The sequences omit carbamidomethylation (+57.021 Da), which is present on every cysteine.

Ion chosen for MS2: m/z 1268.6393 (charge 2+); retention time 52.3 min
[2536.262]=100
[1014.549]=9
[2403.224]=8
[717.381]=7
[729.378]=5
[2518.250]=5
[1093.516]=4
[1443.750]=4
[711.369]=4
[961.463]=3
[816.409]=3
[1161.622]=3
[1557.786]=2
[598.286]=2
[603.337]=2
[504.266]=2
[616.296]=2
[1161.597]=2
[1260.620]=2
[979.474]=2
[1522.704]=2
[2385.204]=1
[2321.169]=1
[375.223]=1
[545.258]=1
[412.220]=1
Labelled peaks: {"375.223": "y3", "504.266": "y4", "603.337": "y5", "717.381": "y6", "1014.549": "y9", "1161.622": "y10", "1443.750": "y13", "1557.786": "y14", "2321.169": "y21", "545.258": "b5", "616.296": "b6", "729.378": "b7", "816.409": "b8", "979.474": "b9", "1093.516": "b10", "2403.224": "b22", "412.220": "b4-H2O", "598.286": "b6-H2O", "711.369": "b7-H2O", "961.463": "b9-H2O", "2385.204": "b22-H2O", "2536.262": "prec"}
Best hit: SQTIDALSYNPANFPTVNVEKID (99%)
Modifications: none; Calculated mass: 2535.2493 Da; Mass error: +5.8 ppm; Bonds covered: 14 of 22; Protein match: Outer membrane lipoprotein carrier protein LolA (D1632_06185, A0A3M7LCP9); Residues: 127-149; Organism: Chryseobacterium nematophagum; Neutral mass: 2535.264 Da; Peptide ends: one end was not made by the enzyme

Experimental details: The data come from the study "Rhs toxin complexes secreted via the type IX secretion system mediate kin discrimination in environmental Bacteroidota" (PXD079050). The sample derives from Chryseobacterium nematophagum. Sample details: material: culture supernatant (secreted proteins); time: overnight culture; extract: TCA precipitation. Proteins were cut into peptides with trypsin. The measurements were made on timsTOF HT.